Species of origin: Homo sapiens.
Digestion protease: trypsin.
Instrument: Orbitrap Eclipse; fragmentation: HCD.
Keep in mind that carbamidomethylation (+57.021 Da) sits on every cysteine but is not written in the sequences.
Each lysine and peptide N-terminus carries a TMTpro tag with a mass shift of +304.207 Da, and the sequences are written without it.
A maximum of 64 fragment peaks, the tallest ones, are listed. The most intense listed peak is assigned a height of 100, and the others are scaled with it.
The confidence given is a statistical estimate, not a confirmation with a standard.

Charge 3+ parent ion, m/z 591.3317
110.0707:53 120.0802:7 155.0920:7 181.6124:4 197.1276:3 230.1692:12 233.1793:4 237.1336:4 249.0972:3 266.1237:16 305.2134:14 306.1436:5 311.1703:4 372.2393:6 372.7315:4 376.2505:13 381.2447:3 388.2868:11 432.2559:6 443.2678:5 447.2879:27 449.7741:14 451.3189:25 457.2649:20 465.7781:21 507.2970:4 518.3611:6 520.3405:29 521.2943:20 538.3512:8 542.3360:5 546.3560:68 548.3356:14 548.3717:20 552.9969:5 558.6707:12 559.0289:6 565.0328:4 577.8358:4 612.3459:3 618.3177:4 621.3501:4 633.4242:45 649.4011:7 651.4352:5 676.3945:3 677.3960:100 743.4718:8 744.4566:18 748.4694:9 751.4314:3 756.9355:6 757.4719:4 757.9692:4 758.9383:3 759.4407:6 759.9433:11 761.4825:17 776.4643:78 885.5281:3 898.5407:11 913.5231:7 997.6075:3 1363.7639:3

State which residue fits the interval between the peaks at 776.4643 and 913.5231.
The gap amounts to 137.0588; the matching residue is histidine (H) at residue mass 137.0589.

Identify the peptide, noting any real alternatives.
AAVMVHQLS[Phospho]K
Assignment confidence: 0.99

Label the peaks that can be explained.
| m/z | ion |
|---|---|
| 677.3960 | b4 |
| 776.4643 | b5 |
| 546.3560 | b3 |
| 110.0707 | immonium H |
| 633.4242 | y3-H3PO4 |
| 520.3405 | y2-H3PO4 |
| 447.2879 | b2 |
| 451.3189 | y1 |
| 457.2649 | b6²⁺ |
| 521.2943 | b7²⁺ |
| 761.4825 | y4-H3PO4 |
| 266.1237 | HQ internal |
| 305.2134 | whole tag |
| 449.7741 | y5-H3PO4²⁺ |
| 376.2505 | b1 |
| 558.6707 | parent-H3PO4³⁺ |
| 898.5407 | y5-H3PO4 |
| 748.4694 | a5 |
| 913.5231 | b6 |
| 649.4011 | a4 |
| 518.3611 | a3 |
| 237.1336 | VH internal |
| 618.3177 | y2 |
| 577.8358 | b8²⁺ |
| 612.3459 | b9-H3PO4²⁺ |
| 997.6075 | y6-H3PO4 |
| 381.2447 | y4-H3PO4²⁺ |
| 885.5281 | a6 |

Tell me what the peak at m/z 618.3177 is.
mz=618.3177; ion=y2; description=the last 2 residues (SK), charge 1+